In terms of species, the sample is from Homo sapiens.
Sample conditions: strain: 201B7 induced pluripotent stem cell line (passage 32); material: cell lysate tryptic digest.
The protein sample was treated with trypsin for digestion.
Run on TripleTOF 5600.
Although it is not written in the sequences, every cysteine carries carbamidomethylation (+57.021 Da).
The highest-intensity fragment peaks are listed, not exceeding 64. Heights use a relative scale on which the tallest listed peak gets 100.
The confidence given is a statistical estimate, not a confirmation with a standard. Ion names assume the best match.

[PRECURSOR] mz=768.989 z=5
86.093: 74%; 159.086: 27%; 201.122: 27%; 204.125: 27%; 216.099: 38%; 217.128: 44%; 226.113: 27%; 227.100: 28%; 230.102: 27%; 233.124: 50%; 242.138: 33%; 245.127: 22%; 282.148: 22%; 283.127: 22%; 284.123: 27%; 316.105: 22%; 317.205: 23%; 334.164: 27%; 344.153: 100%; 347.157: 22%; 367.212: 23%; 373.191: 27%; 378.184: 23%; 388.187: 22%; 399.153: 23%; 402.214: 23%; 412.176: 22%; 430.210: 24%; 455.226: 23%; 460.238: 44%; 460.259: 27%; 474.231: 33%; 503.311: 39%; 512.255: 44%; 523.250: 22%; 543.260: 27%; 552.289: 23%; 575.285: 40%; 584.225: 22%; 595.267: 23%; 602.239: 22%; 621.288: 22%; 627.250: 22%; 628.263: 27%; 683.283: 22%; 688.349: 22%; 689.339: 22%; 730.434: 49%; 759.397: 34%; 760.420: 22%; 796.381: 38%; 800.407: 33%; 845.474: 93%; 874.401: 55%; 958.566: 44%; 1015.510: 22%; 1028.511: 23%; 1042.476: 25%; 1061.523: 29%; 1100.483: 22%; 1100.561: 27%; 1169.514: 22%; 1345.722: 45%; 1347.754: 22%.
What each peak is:
86.093 → imm. L/I
245.127 → b2
373.191 → b3
474.231 → b4
503.311 → y5
730.434 → y7
845.474 → y8
958.566 → y9
1028.511 → y20-NH3^2
1100.483 → b10
1345.722 → y13
Shortlist: {"MIQTPDADLDVTNIIQADEPTTLTTNALDLNSVLGK": 0.90}
Modified residues: none
Formula: C164H274N42O61S
Theoretical neutral mass: 3839.9350 Da
Backbone bonds with an ion: 9 of 35
Protein's organism: Homo sapiens
Neutral mass: 3839.909 Da
Stretches of unproven order: M1-I2, P5-D10, V11-L23, T24-A27, L30-N31, S32-K36